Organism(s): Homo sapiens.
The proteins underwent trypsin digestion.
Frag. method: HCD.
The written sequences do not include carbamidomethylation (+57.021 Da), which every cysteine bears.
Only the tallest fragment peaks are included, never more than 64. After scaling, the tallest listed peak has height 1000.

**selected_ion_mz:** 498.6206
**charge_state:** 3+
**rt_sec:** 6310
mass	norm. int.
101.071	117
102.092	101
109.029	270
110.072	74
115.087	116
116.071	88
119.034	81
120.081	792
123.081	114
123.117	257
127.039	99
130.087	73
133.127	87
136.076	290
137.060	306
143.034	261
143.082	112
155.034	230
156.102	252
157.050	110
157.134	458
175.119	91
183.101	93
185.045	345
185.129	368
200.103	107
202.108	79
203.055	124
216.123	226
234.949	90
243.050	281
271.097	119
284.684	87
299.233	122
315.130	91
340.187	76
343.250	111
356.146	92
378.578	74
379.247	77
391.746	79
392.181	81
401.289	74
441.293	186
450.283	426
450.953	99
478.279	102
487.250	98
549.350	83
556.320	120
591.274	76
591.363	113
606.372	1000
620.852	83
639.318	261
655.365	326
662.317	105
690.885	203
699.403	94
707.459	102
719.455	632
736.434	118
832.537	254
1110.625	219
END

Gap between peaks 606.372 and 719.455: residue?
Taking the difference yields 113.083, in agreement with leucine or isoleucine (L/I), residue mass 113.084.

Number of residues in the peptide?
Peptide length = 13 residues.

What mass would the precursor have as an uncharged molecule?
Applying (m/z − 1.00728) × 3 yields 1492.840 Da.

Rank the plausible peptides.
IAAQDYIIGVFRK
Certainty: 99%
Not ruled out: none

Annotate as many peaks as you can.
101.071 imm. Q, 115.087 internal AA-CO, 120.081 imm. F, 130.087 y_1-NH3, 136.076 imm. Y, 143.082 internal AA, 157.134 a_2, 185.129 b_2, 200.103 internal AQ, 315.130 internal AQD, 392.181 internal DYI, 450.283 y_3, 549.350 y_4, 606.372 y_5, 655.365 y_11^2, 662.317 b_6, 690.885 y_12^2, 719.455 y_6, 832.537 y_7, 1110.625 y_9